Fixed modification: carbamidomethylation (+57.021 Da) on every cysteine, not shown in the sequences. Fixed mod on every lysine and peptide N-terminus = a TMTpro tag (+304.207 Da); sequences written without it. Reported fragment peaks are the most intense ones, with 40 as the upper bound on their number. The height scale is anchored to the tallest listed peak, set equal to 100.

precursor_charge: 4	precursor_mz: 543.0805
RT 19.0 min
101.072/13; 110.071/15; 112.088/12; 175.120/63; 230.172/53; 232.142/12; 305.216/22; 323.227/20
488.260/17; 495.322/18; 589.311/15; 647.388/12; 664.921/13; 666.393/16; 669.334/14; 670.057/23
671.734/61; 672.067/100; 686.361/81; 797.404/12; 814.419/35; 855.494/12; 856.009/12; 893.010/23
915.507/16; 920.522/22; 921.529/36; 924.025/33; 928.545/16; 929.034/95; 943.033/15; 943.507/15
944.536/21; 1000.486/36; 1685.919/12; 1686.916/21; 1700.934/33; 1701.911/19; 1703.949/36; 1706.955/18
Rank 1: KKGEQPTGQQR (confidence 0.99)
Mods: only the fixed ones
Molecular formula: C75[13C]21H164N22[15N]6O27
Monoisotopic mass: 2168.2847 Da
Precursor error: +3.8 ppm
Explained intensity: 29%
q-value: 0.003
Protein match: Papillary Renal Cell carcinoma (Translocation-associated) (Prcc, Q9EQC8)
Organism: Mus musculus
Neutral mass: 2168.293 Da
Residues the ladder does not order: K1-K2, G3-E4, G8-Q10
Peak assignments: 175.120 is y1, 488.260 is y4, 589.311 is y5, 686.361 is y6, 814.419 is y7, 1000.486 is y9, 495.322 is b5^3, 669.334 is y6-NH3, 101.072 is imm. Q, 112.088 is imm. R-NH3, 305.216 is cleaved tag

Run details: The sample comes from Mus musculus. Recorded for this sample: material: medial prefrontal cortex. Digested with trypsin. Instrument | Orbitrap Fusion Lumos.